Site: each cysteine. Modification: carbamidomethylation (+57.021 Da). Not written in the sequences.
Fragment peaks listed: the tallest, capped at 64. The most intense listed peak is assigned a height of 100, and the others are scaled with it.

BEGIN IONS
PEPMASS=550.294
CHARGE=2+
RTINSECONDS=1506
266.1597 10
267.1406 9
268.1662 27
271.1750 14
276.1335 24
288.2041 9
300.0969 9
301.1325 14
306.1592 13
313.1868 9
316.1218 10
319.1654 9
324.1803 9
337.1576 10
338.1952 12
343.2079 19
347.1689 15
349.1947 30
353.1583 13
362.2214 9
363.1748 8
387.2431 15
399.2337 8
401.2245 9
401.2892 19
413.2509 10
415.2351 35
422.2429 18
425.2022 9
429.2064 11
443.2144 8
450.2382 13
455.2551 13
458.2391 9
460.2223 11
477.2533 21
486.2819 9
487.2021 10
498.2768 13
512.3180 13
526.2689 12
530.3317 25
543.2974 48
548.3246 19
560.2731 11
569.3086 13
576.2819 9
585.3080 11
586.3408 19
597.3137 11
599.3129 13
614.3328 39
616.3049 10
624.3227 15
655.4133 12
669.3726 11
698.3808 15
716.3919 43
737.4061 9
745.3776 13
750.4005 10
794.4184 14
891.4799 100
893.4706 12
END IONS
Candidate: AHPGLFQAMK
Confidence: almost certain
Close rivals: n/a
Modifications: none
Explained intensity: 36%
Backbone bonds with an ion: 6 of 9
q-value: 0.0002
Observed mass: 1098.573 Da
Peak assignments:
268.1662,internal-PGL
306.1592,b3
349.1947,y3
363.1748,b4
415.2351,internal-PGLF
460.2223,y4-NH3
477.2533,y4
543.2974,internal-PGLFQ
614.3328,internal-PGLFQA
624.3227,y5
737.4061,y6
794.4184,y7
891.4799,y8

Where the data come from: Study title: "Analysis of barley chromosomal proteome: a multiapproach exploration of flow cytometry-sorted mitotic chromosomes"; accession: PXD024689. Source organism: Hordeum vulgare. Experimental condition: strain: Morex. Digest: trypsin. The mass spectrometer used for acquisition was maXis.